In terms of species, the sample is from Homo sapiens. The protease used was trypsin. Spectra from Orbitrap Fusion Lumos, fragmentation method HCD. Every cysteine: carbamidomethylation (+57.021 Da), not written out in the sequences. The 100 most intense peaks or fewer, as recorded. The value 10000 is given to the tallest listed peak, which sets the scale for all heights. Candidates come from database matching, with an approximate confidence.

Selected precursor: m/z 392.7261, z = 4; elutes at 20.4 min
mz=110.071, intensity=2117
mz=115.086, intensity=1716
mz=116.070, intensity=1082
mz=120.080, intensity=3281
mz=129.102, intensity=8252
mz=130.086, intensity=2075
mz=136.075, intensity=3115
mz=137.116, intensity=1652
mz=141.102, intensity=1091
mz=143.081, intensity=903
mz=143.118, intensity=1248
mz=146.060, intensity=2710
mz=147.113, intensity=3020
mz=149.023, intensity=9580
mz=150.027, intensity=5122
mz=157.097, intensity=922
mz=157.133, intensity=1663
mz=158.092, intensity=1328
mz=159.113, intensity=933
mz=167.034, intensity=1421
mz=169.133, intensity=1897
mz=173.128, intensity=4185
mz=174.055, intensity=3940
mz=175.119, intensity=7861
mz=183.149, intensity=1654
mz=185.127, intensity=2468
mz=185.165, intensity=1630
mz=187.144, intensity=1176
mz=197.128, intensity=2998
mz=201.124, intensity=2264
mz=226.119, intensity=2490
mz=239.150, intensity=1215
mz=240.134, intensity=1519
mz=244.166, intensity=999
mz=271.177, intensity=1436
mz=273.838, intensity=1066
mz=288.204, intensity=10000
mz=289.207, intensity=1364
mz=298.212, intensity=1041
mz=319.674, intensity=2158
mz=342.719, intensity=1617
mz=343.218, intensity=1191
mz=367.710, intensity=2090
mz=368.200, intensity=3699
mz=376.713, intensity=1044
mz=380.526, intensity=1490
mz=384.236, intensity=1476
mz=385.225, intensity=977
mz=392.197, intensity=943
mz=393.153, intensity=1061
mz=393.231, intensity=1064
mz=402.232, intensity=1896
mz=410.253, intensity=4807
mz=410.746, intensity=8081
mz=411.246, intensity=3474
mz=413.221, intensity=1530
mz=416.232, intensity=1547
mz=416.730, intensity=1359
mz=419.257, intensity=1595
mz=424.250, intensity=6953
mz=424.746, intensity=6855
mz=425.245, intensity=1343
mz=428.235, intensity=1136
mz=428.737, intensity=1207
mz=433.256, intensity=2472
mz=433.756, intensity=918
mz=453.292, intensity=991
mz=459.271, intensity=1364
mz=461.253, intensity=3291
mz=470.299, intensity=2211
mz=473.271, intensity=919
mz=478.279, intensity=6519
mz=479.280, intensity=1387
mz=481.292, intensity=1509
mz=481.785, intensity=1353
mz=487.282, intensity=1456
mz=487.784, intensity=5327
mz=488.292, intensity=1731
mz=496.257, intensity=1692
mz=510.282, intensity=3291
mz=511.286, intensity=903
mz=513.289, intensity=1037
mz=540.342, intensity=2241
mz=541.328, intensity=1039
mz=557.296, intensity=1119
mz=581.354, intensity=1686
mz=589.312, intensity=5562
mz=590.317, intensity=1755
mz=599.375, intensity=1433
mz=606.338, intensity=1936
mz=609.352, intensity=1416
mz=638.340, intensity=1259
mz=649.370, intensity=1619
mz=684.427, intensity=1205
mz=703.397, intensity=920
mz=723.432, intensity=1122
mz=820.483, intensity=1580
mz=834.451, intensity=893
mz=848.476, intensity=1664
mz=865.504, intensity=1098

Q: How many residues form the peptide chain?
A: Number of residues: 12.

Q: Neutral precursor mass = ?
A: Take the m/z, subtract 1.00728, multiply what remains by 4, and you get 1566.875 Da.

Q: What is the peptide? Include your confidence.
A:
  QKQNRPIPQW[+3.9949]IR 0.90

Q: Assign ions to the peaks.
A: 175.119 y1, 288.204 y2, 478.279 y3, 606.338 y4, 703.397 y5, 385.225 b3, 376.713 b6^2, 865.504 b7, 433.256 b7^2, 481.785 b8^2, 158.092 y1-17, 271.177 y2-17, 461.253 y3-17, 589.312 y4-17, 239.150 b2-18, 240.134 b2-17, 120.080 b2-18^2, 638.340 b5-17, 319.674 b5-17^2, 367.710 b6-18^2, 368.200 b6-17^2, 848.476 b7-17, 424.250 b7-18^2, 424.746 b7-17^2, 473.271 b8-17^2, 481.292 internal NRPI, 289.207 y2 13C, 425.245 b7-17^2 13C, 433.756 b7^2 13C, 479.280 y3 13C, 590.317 y4-17 13C

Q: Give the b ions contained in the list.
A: b3, b6, b7 and b8.

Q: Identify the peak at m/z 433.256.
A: Assignment for m/z 433.256: b7^2, i.e. the first 7 residues (QKQNRPI), charge 2+.

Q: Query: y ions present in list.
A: y1, y2, y3, y4 and y5.